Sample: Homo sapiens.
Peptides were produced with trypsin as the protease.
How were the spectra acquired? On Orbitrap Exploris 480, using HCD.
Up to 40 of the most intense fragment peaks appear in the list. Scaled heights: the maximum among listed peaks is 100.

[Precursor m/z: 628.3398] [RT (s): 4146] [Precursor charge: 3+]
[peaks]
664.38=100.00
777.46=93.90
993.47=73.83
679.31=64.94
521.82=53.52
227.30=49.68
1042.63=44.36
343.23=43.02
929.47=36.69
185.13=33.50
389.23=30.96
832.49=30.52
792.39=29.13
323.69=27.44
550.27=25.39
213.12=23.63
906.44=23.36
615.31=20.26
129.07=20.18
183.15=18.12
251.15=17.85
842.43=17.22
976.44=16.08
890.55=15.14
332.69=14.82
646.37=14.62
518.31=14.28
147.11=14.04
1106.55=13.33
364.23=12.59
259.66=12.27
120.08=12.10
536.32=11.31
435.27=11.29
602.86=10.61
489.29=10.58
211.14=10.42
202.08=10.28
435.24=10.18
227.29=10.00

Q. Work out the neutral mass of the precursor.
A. Using (m/z − 1.00728) × 3, the mass is 1881.998 Da.

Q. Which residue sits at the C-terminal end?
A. Arginine (R).

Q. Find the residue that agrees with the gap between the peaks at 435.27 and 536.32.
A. With a residue mass of 101.05, threonine (T) matches the gap of 101.05.

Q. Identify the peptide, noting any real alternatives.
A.
1) HLIATQLLSNLEDIM[Oxidation]R [0.99]

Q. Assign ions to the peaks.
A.
- 435.24: y3
- 550.27: y4
- 679.31: y5
- 792.39: y6
- 906.44: y7
- 993.47: y8
- 1106.55: y9
- 251.15: b2
- 364.23: b3
- 435.27: b4
- 536.32: b5
- 664.38: b6
- 332.69: b6²⁺
- 777.46: b7
- 389.23: b7²⁺
- 890.55: b8
- 489.29: b9²⁺
- 602.86: b11²⁺
- 615.31: y5-CH4SO
- 842.43: y7-CH4SO
- 929.47: y8-CH4SO
- 976.44: y8-NH3
- 518.31: b5-H2O
- 259.66: b5-H2O²⁺
- 646.37: b6-H2O
- 323.69: b6-H2O²⁺
- 185.13: int IA
- 202.08: int SN

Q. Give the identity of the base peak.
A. m/z 664.38 is due to b6, that is, the first 6 residues (HLIATQ), charge 1+.

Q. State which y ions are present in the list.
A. y3, y4, y5, y6, y7, y8 and y9.

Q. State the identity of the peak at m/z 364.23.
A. The ion b3 gives the peak at m/z 364.23; it corresponds to the first 3 residues (HLI), charge 1+.